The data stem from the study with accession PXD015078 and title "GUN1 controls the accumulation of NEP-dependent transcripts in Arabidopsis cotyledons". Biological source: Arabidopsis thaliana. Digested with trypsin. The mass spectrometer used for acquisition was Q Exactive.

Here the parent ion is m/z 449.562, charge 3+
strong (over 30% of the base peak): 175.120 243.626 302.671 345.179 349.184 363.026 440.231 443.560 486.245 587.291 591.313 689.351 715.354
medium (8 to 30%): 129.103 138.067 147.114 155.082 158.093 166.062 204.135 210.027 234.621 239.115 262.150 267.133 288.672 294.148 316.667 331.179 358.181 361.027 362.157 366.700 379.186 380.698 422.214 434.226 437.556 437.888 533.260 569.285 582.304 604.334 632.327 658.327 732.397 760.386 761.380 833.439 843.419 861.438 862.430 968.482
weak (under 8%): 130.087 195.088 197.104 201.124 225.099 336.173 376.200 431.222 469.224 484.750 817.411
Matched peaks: y1-NH3 = 158.093, y1 = 175.120, y5^2 = 267.133, y6^2 = 316.667, y7^2 = 345.179, p-H2O^3 = 443.560, y5 = 533.260, y6 = 632.327, b6 = 658.327, y7 = 689.351, b7 = 715.354
Hits:
#1 ILDVGC[Carbamidomethyl]GVGGPM[Oxidation]R - fair